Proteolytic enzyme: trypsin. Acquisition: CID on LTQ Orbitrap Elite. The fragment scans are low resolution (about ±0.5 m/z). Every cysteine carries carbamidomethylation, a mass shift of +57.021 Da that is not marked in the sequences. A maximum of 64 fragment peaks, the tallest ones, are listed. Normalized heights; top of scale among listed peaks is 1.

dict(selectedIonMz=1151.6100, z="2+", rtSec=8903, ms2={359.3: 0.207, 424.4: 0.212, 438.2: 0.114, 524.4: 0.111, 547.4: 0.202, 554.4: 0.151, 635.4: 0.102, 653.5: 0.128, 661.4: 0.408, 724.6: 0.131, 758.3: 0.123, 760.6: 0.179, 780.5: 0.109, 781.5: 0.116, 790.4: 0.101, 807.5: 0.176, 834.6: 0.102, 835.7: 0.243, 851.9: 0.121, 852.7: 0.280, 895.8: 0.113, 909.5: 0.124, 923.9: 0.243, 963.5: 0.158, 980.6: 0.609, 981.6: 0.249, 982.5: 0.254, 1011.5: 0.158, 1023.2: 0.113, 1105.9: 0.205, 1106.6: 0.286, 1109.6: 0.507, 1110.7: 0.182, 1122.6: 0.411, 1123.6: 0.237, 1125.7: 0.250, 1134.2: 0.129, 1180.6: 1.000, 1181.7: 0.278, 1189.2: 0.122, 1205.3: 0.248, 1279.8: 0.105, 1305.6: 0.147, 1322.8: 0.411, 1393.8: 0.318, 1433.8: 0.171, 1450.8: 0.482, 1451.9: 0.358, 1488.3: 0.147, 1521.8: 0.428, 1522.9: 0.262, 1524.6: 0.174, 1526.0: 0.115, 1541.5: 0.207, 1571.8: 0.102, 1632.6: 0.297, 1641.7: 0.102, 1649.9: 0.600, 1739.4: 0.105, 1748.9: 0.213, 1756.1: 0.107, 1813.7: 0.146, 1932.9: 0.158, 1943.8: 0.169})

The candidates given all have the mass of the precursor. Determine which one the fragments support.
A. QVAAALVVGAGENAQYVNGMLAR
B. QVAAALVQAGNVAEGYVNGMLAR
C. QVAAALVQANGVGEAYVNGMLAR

It is B, QVAAALVQAGNVAEGYVNGMLAR.

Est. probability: 0.99
Peak annotations:
y3	359.3
b5-NH3	424.4
y5	547.4
b6	554.4
b7-H2O	635.4
b7	653.5
y6	661.4
y7	760.6
b8	781.5
b9-H2O	834.6
b9-NH3	835.7
b10	909.5
y9-NH3	963.5
y9	980.6
y9 M+1	981.6
y10	1109.6
y10 M+1	1110.7
b12	1122.6
b12 M+1	1123.6
y11	1180.6
y11 M+1	1181.7
y12	1279.8
b14	1322.8
y13	1393.8
y14-NH3	1433.8
y14	1450.8
y14 M+1	1451.9
y15	1521.8
y15 M+1	1522.9
y16	1649.9
y17	1748.9
b18	1756.1